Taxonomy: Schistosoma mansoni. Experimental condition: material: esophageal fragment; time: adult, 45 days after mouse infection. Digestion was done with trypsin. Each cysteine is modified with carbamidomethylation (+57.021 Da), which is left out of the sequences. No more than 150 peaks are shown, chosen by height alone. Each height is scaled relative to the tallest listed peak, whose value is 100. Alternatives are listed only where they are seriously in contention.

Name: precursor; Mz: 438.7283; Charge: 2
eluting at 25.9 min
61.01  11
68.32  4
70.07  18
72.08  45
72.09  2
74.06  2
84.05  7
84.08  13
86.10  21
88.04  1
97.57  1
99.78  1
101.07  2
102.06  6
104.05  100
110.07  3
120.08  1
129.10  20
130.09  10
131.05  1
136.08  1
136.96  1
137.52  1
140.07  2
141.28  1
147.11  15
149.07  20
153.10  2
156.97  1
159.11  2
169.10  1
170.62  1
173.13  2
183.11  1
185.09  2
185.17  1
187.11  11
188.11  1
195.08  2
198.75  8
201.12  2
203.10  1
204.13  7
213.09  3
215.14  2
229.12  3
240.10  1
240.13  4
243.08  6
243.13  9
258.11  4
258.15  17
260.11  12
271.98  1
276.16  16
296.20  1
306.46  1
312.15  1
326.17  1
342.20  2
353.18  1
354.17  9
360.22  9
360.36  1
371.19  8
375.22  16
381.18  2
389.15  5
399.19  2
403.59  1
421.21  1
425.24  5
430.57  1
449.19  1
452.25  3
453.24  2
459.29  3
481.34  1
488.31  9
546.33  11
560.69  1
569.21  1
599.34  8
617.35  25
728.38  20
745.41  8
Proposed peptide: MQELVEK, 99%
PTMs: none | Share of listed intensity explained: 70% | Backbone bonds with an ion: 6 of 6 | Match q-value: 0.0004 | Observed mass: 875.442 Da | Order not shown by the fragments: none
Fragment annotation:
72.08: V immonium
84.05: E-H2O immonium
84.08: K-NH3 immonium
86.10: L/I immonium
101.07: Q immonium
102.06: E immonium
104.05: M immonium
129.10: y(1)-H2O
130.09: y(1)-NH3
147.11: y(1)
201.12: int(VE-CO)
215.14: int(EL-CO)
229.12: int(VE)
240.10: int(QE-H2O)
243.08: b(2)-NH3
243.13: int(EL)
258.11: int(QE)
258.15: y(2)-H2O
260.11: b(2)
276.16: y(2)
342.20: int(ELV)
353.18: int(QEL-H2O)
371.19: int(QEL)
375.22: y(3)
389.15: b(3)
488.31: y(4)
599.34: y(5)-H2O
617.35: y(5)
728.38: y(6)-NH3
745.41: y(6)